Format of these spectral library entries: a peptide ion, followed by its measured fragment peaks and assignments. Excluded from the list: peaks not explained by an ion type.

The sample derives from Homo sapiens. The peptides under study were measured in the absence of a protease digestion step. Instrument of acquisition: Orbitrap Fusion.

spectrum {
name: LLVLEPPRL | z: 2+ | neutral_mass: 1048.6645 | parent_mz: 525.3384
[132.102,856] "y(1)"
[199.180,10000] "a(2)"
[227.175,4839] "b(2)"
[326.244,854] "b(3)"
[482.309,5933] "y(4)"
[611.350,1957] "y(5)"
[724.435,5864] "y(6)"
[823.503,4548] "y(7)"
}
Est. probability: 99%

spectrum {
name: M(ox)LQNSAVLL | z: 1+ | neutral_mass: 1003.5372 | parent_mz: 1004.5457
[202.082,1135] "NS internal"
[233.132,3796] "a(2)"
[243.109,2040] "QN internal"
[261.127,5981] "b(2)"
[273.120,2439] "NSA internal"
[325.188,2455] "b(3)-64"
[372.188,2113] "NSAV internal"
[389.186,10000] "b(3)"
[439.230,1110] "b(4)-64"
[503.228,3628] "b(4)"
[573.234,1203] "b(5)-17"
[590.261,3997] "b(5)"
[643.289,3689] "b(6)-18"
[644.271,1229] "b(6)-17"
[661.299,2549] "b(6)"
[696.368,1892] "b(7)-64"
[742.355,1375] "b(7)-18"
[743.339,2830] "b(7)-17"
[760.363,1110] "b(7)"
}
Est. probability: 99%

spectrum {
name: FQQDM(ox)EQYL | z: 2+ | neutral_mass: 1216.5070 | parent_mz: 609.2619
[120.081,1335] "imm. F"
[132.102,1008] "y(1)"
[136.076,10000] "imm. Y"
[276.136,1038] "b(2)"
[295.167,2079] "y(2)"
[404.195,903] "b(3)"
[519.223,1355] "b(4)"
[777.295,739] "b(6)-18"
[795.303,995] "b(6)"
}
Est. probability: 99%

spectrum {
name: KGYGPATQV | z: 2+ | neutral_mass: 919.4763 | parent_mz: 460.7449
[101.071,2391] "imm. Q"
[118.086,3792] "y(1)"
[136.075,820] "imm. Y"
[169.098,1598] "b(2)-17"
[226.120,1464] "GPA internal"
[228.134,2581] "y(2)-18"
[229.119,6553] "y(2)-17"
[230.114,1154] "TQ internal"
[252.134,2323] "b(5)^2"
[331.175,1436] "b(3)-18"
[389.183,1611] "b(4)-17"
[406.210,7520] "b(4)"
[546.308,2798] "a(6)"
[556.288,2273] "b(6)-18"
[574.301,10000] "b(6)"
[657.338,6094] "b(7)-18"
[675.350,2112] "b(7)"
[735.376,1464] "y(7)"
}
Est. probability: 99%

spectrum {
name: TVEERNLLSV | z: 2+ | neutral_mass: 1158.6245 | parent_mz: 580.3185
[118.086,1043] "y(1)"
[173.128,5430] "a(2)"
[201.123,1567] "b(2)"
[205.118,2698] "y(2)"
[615.309,724] "b(5)"
[729.353,3308] "b(6)"
[814.441,4146] "a(7)"
[824.424,1031] "b(7)-18"
[830.478,1177] "y(7)"
[842.437,6328] "b(7)"
[927.527,4495] "a(8)"
[941.503,1337] "y(8)-18"
[955.522,4324] "b(8)"
[959.514,10000] "y(8)"
[1024.548,790] "b(9)-18"
[1042.554,761] "b(9)"
}
Est. probability: 99%